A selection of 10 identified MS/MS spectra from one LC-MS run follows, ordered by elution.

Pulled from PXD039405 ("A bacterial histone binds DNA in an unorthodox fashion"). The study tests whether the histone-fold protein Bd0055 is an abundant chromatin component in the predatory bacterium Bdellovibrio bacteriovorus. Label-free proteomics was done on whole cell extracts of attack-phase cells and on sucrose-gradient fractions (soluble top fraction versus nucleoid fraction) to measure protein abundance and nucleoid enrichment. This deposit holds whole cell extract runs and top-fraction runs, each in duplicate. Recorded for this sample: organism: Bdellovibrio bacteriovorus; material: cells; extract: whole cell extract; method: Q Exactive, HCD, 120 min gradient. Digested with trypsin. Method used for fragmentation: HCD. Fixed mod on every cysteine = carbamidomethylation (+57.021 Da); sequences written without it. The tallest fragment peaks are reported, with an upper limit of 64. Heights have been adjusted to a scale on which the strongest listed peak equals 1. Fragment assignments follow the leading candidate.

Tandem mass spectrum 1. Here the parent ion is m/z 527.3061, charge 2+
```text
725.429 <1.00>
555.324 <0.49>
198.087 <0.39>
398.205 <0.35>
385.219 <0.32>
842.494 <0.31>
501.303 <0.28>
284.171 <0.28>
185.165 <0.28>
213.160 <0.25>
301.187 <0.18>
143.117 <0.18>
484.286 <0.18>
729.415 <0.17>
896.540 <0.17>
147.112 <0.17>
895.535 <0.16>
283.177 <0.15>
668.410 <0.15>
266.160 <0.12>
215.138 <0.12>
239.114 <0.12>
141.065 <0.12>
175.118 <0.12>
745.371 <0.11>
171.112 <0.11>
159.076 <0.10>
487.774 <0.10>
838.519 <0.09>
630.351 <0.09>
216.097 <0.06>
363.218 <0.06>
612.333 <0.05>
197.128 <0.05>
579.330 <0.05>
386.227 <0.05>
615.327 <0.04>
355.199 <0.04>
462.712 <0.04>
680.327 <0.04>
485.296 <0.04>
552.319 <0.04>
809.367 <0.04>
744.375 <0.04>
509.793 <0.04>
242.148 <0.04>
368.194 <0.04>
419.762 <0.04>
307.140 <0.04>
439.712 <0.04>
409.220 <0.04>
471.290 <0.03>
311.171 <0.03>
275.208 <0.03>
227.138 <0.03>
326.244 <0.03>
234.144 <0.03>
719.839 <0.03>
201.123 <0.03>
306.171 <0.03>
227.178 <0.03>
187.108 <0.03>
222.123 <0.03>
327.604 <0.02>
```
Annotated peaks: 147.112 -> y1, 284.171 -> y2, 385.219 -> y3, 484.286 -> y4, 555.324 -> y5, 668.410 -> y6, 725.429 -> y7, 363.218 -> y7 2+, 838.519 -> y8, 419.762 -> y8 2+, 895.535 -> y9, 159.076 -> b2, 216.097 -> b3, 266.160 -> y2-H2O, 141.065 -> b2-H2O, 198.087 -> b3-H2O, 311.171 -> b4-H2O, 368.194 -> b5-H2O, 143.117 -> internal GL-CO, 171.112 -> internal GL, 201.123 -> internal VT, 239.114 -> internal TH, 242.148 -> internal GLA, 409.220 -> internal AVTH, 896.540 -> y9 isotope
Putative peptide: GTGLGLAVTHK
Reliability: near certain
Calculated monoisotopic mass: 1052.5978 Da
Cleavages seen: 9 of 10
Order taken from the database: G1-T2
Likely interfering peptide: VLLVEPEKK [z=2] - 213.160 -> b2, 275.208 -> y2, 326.244 -> b3, 501.303 -> y4, 729.415 -> y6, 842.494 -> y7

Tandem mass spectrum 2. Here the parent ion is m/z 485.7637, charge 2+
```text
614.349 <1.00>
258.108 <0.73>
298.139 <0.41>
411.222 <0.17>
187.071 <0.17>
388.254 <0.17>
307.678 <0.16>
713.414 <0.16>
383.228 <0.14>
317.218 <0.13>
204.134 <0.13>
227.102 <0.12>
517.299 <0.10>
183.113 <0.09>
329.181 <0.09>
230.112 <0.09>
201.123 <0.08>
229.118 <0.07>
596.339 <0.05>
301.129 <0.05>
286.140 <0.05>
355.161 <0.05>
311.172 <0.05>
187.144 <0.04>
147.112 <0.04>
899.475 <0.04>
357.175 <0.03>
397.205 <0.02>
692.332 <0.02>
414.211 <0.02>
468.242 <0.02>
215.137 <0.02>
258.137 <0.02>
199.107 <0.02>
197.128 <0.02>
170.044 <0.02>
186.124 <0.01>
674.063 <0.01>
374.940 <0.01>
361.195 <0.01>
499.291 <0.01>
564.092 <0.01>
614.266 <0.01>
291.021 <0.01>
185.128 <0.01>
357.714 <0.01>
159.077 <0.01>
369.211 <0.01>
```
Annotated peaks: 147.112 -> y1, 204.134 -> y2, 317.218 -> y3, 388.254 -> y4, 517.299 -> y5, 614.349 -> y6, 307.678 -> y6 2+, 713.414 -> y7, 899.475 -> y9, 258.108 -> b3, 357.175 -> b4, 186.124 -> y2-H2O, 499.291 -> y5-H2O, 596.339 -> y6-H2O, 230.112 -> a3, 329.181 -> a4, 159.077 -> internal GE-CO, 185.128 -> internal AI, 187.071 -> internal GE, 197.128 -> internal VP, 199.107 -> internal PE-CO, 201.123 -> internal EV-CO, 227.102 -> internal PE, 229.118 -> internal EV, 286.140 -> internal GEV, 298.139 -> internal PEA, 397.205 -> internal VPEA, 411.222 -> internal PEAI, 468.242 -> internal PEAIG
Putative peptide: AGEVPEAIGK
Reliability: near certain
Calculated monoisotopic mass: 969.5131 Da
Cleavages seen: 8 of 9
Order taken from the database: G2-E3

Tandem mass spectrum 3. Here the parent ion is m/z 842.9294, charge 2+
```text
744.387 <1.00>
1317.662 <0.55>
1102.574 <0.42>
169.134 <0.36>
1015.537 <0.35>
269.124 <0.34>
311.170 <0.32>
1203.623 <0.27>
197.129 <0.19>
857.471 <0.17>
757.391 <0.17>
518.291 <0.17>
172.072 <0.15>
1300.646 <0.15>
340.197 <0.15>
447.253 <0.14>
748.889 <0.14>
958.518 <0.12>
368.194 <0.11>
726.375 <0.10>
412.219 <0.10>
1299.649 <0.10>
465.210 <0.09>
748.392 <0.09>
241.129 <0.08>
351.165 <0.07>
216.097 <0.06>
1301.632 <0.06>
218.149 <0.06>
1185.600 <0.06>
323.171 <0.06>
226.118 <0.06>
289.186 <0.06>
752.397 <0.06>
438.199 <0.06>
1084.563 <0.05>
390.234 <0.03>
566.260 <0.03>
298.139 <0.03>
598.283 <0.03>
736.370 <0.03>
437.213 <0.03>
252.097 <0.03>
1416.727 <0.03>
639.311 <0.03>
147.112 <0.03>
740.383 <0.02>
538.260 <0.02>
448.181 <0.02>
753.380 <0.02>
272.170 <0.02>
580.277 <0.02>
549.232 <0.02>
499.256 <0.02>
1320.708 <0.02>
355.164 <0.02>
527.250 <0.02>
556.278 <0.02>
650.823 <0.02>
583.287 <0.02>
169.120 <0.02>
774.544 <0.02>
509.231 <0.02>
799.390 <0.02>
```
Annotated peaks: 147.112 -> y1, 218.149 -> y2, 289.186 -> y3, 390.234 -> y4, 447.253 -> y5, 518.291 -> y6, 744.387 -> y8, 857.471 -> y9, 958.518 -> y10, 1015.537 -> y11, 1102.574 -> y12, 1203.623 -> y13, 1317.662 -> y14, 1416.727 -> y15, 757.391 -> y16 2+, 172.072 -> b2, 269.124 -> b3, 368.194 -> b4, 583.287 -> b6, 726.375 -> y8-H2O, 1084.563 -> y12-H2O, 1185.600 -> y13-H2O, 1299.649 -> y14-H2O, 1300.646 -> y14-NH3, 650.823 -> y14-NH3 2+, 748.392 -> y16-H2O 2+, 748.889 -> y16-NH3 2+, 252.097 -> b3-NH3, 351.165 -> b4-NH3, 465.210 -> b5-NH3, 566.260 -> b6-NH3, 241.129 -> a3, 340.197 -> a4, 169.134 -> internal PV-CO, 197.129 -> internal PV, 216.097 -> internal NT, 298.139 -> internal PEA, 311.170 -> internal NPV, 412.219 -> internal PVNT
Putative peptide: GNPVNTSGTLPEAGTAAK
Reliability: near certain
Calculated monoisotopic mass: 1683.8428 Da
Cleavages seen: 15 of 17
Order taken from the database: G1-N2, P11-E12

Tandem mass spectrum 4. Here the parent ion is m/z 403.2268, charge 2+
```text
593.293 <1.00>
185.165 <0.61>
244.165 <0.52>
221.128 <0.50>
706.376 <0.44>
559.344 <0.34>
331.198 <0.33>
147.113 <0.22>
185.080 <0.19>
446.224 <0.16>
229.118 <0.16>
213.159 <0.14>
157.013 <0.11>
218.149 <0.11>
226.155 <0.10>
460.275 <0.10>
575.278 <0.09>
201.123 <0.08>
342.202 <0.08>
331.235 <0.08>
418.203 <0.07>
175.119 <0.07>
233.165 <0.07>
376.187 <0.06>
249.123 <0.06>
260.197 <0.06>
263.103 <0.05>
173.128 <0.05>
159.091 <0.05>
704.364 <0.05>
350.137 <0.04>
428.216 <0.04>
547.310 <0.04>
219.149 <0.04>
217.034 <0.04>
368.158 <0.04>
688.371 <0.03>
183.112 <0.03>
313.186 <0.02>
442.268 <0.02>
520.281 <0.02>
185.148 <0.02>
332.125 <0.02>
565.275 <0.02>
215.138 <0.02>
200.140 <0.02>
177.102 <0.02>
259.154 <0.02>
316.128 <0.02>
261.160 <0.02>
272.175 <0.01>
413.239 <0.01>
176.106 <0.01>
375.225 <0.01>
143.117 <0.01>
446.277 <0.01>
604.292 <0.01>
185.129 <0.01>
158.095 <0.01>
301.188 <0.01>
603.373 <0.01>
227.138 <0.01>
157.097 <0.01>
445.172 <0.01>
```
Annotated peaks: 147.113 -> y1, 244.165 -> y2, 331.198 -> y3, 446.224 -> y4, 593.293 -> y5, 706.376 -> y6, 213.159 -> b2, 226.155 -> y2-H2O, 227.138 -> y2-NH3, 313.186 -> y3-H2O, 428.216 -> y4-H2O, 575.278 -> y5-H2O, 688.371 -> y6-H2O, 185.165 -> a2, 233.165 -> internal LF-CO, 261.160 -> internal LF, 263.103 -> internal FD, 332.125 -> internal FDS-H2O, 350.137 -> internal FDS, 376.187 -> internal LFD
Putative peptide: VLFDSPK
Reliability: near certain
Calculated monoisotopic mass: 804.4382 Da
Cleavages seen: 6 of 6
Order taken from the database: none

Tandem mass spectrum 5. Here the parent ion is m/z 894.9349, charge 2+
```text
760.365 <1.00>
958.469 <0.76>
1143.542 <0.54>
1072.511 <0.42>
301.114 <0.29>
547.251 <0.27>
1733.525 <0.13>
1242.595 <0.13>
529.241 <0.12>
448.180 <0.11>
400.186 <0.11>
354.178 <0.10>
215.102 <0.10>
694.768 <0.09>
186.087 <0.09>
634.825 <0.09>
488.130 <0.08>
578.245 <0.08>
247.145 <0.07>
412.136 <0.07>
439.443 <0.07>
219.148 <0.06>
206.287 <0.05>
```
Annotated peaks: 760.365 -> y6, 958.469 -> y8, 1072.511 -> y9, 1143.542 -> y10, 1242.595 -> y11, 215.102 -> b2, 400.186 -> b4, 547.251 -> b5, 529.241 -> b5-H2O, 186.087 -> internal GQ, 219.148 -> internal FV-CO, 247.145 -> internal FV, 301.114 -> internal DGQ, 354.178 -> internal PQQ, 448.180 -> internal DGQF
Putative peptide: VDGQFVANPTPQQMEK
Reliability: very likely
Calculated monoisotopic mass: 1787.8512 Da
Cleavages seen: 7 of 15
Order taken from the database: V1-D2, G3-Q4, P9-T10, P11-K16

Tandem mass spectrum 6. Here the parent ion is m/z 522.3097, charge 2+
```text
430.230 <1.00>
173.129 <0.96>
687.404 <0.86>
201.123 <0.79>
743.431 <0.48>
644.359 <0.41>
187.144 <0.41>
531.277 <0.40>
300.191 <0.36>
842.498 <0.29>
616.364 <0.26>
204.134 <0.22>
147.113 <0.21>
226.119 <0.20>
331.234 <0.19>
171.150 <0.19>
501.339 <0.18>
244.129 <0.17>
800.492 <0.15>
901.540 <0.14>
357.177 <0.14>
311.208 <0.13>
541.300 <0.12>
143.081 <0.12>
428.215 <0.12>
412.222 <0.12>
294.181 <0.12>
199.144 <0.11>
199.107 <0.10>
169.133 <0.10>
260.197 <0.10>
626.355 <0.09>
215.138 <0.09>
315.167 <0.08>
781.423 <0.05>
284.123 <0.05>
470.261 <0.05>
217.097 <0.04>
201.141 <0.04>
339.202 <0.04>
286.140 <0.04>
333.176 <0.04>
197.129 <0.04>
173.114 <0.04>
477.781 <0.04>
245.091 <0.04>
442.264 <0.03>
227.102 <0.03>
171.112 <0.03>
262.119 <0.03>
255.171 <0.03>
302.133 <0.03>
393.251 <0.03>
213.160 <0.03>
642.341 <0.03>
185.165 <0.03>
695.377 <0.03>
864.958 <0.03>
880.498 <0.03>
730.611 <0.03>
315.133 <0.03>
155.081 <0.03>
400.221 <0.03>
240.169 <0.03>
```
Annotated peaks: 147.113 -> y1, 260.197 -> y2, 331.234 -> y3, 501.339 -> y5, 616.364 -> y6, 687.404 -> y7, 800.492 -> y8, 901.540 -> y9, 143.081 -> b2, 244.129 -> b3, 442.264 -> y9-H2O 2+, 477.781 -> y10-H2O 2+, 226.119 -> b3-H2O, 339.202 -> b4-H2O, 695.377 -> b8-H2O, 286.140 -> internal DGI, 357.177 -> internal IADG
Putative peptide: AATIADGIAIK
Reliability: near certain
Calculated monoisotopic mass: 1042.6023 Da
Cleavages seen: 8 of 10
Order taken from the database: G7-I8

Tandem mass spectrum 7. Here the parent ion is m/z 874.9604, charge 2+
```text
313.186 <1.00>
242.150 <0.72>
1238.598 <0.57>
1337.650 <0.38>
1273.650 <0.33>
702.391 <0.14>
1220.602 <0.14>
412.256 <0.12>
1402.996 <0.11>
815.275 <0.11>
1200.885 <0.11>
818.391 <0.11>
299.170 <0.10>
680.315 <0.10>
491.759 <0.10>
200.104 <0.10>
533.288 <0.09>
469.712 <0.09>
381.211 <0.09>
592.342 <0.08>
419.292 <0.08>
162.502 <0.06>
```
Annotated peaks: 533.288 -> y5, 680.315 -> y6, 1238.598 -> y12, 1337.650 -> y13, 242.150 -> b2, 313.186 -> b3, 412.256 -> b4, 1220.602 -> y12-H2O, 1273.650 -> y13-CH4SO, 200.104 -> internal QA, 299.170 -> internal QAV
Putative peptide: IQAVVGTESAIM[Oxidation]SGIEK
Reliability: very likely
Calculated monoisotopic mass: 1747.9026 Da
Cleavages seen: 6 of 16
Order taken from the database: I1-Q2, G6-I11, S13-K17

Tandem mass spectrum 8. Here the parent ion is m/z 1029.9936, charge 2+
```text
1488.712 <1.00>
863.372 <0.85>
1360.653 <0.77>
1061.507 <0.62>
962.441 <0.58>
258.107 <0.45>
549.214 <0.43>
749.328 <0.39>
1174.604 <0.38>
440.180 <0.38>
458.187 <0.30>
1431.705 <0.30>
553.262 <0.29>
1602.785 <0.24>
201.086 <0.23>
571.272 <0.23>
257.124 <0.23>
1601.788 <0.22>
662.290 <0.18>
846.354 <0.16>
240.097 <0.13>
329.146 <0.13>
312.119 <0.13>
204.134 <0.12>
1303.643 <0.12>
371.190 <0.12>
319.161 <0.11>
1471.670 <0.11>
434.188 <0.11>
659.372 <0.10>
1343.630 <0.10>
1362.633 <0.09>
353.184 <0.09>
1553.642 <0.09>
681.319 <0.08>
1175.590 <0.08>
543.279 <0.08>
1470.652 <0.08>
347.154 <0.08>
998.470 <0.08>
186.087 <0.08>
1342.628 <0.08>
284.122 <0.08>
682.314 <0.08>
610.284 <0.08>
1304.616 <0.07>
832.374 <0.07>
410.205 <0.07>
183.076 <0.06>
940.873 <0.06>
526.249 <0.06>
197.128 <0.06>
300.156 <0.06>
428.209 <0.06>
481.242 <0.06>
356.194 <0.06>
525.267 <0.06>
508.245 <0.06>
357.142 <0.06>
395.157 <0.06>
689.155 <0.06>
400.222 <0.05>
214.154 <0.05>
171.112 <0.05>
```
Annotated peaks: 204.134 -> y2, 319.161 -> y3, 434.188 -> y4, 549.214 -> y5, 662.290 -> y6, 749.328 -> y7, 863.372 -> y8, 962.441 -> y9, 1061.507 -> y10, 1174.604 -> y11, 1303.643 -> y12, 1360.653 -> y13, 1431.705 -> y14, 1488.712 -> y15, 1601.788 -> y16, 201.086 -> b2, 458.187 -> b4, 571.272 -> b5, 998.470 -> b10, 846.354 -> y8-NH3, 1343.630 -> y13-NH3, 1471.670 -> y15-NH3, 183.076 -> b2-H2O, 312.119 -> b3-H2O, 440.180 -> b4-H2O, 553.262 -> b5-H2O, 610.284 -> b6-H2O, 681.319 -> b7-H2O, 543.279 -> a5, 171.112 -> internal LG, 186.087 -> internal GAG, 240.097 -> internal EQ-H2O, 258.107 -> internal EQ, 300.156 -> internal GEI, 329.146 -> internal AEQ, 371.190 -> internal EQL, 400.222 -> internal VVNS, 1602.785 -> y16 isotope
Putative peptide: EAEQLGAGEIVVNSIDDDGK
Reliability: near certain
Calculated monoisotopic mass: 2057.9753 Da
Cleavages seen: 16 of 19
Order taken from the database: E1-A2, E3-Q4, G19-K20

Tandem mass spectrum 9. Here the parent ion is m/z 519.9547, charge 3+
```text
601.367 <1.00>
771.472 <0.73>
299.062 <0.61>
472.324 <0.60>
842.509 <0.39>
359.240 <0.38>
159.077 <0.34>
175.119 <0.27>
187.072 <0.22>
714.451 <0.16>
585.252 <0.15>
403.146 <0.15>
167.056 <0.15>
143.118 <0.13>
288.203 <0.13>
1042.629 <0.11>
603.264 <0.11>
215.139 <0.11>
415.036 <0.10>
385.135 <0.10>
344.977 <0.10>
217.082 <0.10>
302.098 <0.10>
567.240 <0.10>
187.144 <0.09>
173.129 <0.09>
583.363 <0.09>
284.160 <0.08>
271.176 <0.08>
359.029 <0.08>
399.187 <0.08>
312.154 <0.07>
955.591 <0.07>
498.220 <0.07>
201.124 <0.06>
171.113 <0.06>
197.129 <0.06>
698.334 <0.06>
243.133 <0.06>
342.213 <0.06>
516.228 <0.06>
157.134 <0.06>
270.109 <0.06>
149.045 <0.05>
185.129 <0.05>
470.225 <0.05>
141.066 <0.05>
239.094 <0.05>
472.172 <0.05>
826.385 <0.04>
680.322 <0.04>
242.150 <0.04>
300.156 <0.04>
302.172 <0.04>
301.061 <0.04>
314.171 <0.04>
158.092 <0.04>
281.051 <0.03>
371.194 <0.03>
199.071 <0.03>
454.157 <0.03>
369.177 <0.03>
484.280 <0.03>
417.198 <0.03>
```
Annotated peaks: 175.119 -> y1, 288.203 -> y2, 359.240 -> y3, 472.324 -> y4, 601.367 -> y5, 714.451 -> y6, 771.472 -> y7, 842.509 -> y8, 955.591 -> y9, 1042.629 -> y10, 187.072 -> b2, 302.098 -> b3, 403.146 -> b4, 516.228 -> b5, 603.264 -> b6, 158.092 -> y1-NH3, 271.176 -> y2-NH3, 342.213 -> y3-NH3, 385.135 -> b4-H2O, 498.220 -> b5-H2O, 585.252 -> b6-H2O, 698.334 -> b7-H2O, 159.077 -> a2, 143.118 -> internal GI-CO, 157.134 -> internal LA-CO, 171.113 -> internal GI, 173.129 -> internal LS-CO, 185.129 -> internal LA, 187.144 -> internal TL-CO, 197.129 -> internal TL-H2O, 199.071 -> internal DT-H2O, 201.124 -> internal LS, 215.139 -> internal TL, 217.082 -> internal DT, 242.150 -> internal LAG, 243.133 -> internal IE, 284.160 -> internal TLS-H2O, 300.156 -> internal GIE, 302.172 -> internal TLS, 314.171 -> internal ELA, 371.194 -> internal AGIE, 417.198 -> internal DTLS
Putative peptide: DADTLSLAGIELAIR
Reliability: near certain
Calculated monoisotopic mass: 1556.8410 Da
Cleavages seen: 13 of 14
Order taken from the database: D1-A2

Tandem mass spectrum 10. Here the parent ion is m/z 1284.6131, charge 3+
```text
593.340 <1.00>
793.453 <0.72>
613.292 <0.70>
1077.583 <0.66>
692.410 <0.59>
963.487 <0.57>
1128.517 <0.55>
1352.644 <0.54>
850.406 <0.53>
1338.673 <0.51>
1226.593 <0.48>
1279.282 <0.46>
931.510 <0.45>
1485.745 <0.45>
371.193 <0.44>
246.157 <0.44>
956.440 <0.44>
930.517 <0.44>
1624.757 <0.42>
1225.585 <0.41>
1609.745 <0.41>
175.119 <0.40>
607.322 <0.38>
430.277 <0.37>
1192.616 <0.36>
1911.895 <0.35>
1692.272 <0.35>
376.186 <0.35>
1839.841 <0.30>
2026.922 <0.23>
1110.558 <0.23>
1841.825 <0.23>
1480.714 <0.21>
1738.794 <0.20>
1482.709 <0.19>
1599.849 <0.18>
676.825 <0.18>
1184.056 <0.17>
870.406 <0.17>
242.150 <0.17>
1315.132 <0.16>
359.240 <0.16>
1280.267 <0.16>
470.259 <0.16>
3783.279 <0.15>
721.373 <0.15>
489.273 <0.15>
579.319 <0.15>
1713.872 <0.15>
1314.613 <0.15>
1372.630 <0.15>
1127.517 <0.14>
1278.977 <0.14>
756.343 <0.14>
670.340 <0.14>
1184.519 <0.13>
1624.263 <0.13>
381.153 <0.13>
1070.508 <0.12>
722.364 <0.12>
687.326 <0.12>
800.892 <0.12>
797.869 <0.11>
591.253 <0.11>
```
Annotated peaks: 175.119 -> y1, 246.157 -> y2, 359.240 -> y3, 430.277 -> y4, 593.340 -> y5, 692.410 -> y6, 793.453 -> y7, 930.517 -> y8, 1077.583 -> y9, 1192.616 -> y10, 1352.644 -> y11, 676.825 -> y11 2+, 1480.714 -> y12, 1609.745 -> y13, 1738.794 -> y14, 1839.841 -> y15, 1127.517 -> y19 2+, 1184.056 -> y20 2+, 242.150 -> b2, 371.193 -> b3, 470.259 -> b4, 607.322 -> b5, 721.373 -> b6, 850.406 -> b7, 963.487 -> b8, 1110.558 -> b9, 1225.585 -> b10, 613.292 -> b10 2+, 1338.673 -> b11, 1485.745 -> b12, 1713.872 -> b14, 376.186 -> internal LFD, 381.153 -> internal HNE, 489.273 -> internal LFDL, 1226.593 -> b10 isotope
Putative peptide: IQEVHNELFDLFIDLDATEEQCDFHTVYAIAR
Reliability: near certain
Calculated monoisotopic mass: 3850.8149 Da
Cleavages seen: 28 of 31
Order taken from the database: I1-Q2, L15-A17